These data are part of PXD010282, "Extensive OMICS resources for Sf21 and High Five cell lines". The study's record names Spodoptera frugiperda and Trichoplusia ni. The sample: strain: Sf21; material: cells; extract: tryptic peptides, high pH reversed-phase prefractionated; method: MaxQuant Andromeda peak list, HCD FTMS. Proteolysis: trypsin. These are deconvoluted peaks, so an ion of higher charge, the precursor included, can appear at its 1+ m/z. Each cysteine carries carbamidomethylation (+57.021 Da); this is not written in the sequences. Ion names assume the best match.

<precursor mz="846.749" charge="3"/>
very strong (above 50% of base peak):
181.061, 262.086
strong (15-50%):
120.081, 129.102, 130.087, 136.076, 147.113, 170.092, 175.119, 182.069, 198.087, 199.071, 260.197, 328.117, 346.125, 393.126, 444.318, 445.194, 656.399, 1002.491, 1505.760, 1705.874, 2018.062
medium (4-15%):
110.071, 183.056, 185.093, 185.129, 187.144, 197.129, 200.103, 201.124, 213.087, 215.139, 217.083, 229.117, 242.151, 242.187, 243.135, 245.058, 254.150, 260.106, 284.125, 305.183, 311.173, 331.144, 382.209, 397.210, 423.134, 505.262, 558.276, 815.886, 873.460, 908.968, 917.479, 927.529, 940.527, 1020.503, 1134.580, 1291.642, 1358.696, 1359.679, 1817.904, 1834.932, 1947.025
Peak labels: Imm-F at 120.081, y(1)-18 at 129.102, y(1)-17 at 130.087, y(1) at 147.113, y(3)(2+) at 187.144, b(2)-64 at 198.087, y(2)-18 at 242.187, b(2)-17 at 245.058, y(2) at 260.197, b(2) at 262.086, int PDA at 284.125, int MQA at 331.144, b(3) at 393.126, int PDAI at 397.210, y(4) at 444.318, y(6) at 656.399, y(16)-17(2+) at 908.968, y(16)(2+) at 917.479, y(8) at 927.529, y(12) at 1358.696, y(13) at 1505.760, y(15) at 1705.874, y(17) at 1947.025, y(18) at 2018.062
Best match: NM[+15.9949]MQALQSIFTTNDRDPDAILK (very strong, 99%)
Formula: C107H176N30O37S2
Theoretical neutral mass: 2537.2254 Da
Explained intensity: 48%
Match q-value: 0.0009
Residues whose order the peaks leave open: N1-M2, S8-I9, T11-D14, R15-D16, P17-D18